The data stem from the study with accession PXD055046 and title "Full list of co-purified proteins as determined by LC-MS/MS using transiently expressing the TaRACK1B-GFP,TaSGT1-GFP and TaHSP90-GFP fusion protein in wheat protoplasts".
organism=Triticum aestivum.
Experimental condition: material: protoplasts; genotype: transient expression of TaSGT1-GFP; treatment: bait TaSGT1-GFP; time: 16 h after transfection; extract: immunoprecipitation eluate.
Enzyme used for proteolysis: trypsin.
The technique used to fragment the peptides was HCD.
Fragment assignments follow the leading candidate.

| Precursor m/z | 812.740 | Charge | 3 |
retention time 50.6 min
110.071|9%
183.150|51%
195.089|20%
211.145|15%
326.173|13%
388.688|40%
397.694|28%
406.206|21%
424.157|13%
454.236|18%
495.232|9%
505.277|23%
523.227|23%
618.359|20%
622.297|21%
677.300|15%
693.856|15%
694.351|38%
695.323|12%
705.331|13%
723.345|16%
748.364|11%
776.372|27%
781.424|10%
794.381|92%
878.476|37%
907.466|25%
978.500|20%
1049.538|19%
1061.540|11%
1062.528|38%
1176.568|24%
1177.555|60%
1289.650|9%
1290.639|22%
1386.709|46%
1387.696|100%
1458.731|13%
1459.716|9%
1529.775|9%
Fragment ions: 110.071: imm. H, 183.150: int PI-28, 195.089: b2, 211.145: int PI, 326.173: int PID, 388.688: b8-18(2+), 397.694: b8(2+), 406.206: y4, 424.157: b4, 454.236: b9(2+), 495.232: a5, 505.277: y5, 523.227: b5, 618.359: y6, 622.297: b6, 694.351: y13(2+), 705.331: b7-18, 723.345: b7, 776.372: b8-18, 781.424: y7, 794.381: b8, 878.476: y8, 907.466: b9, 978.500: b10, 1049.538: b11, 1062.528: y10, 1177.555: y11, 1290.639: y12, 1387.696: y13, 1458.731: y14, 1529.775: y15
Peptide: GHNDVVTAIAAPIDN(-17.03)SPYIVSGSR (prob. 75%)
Neutral mass: 2435.198 Da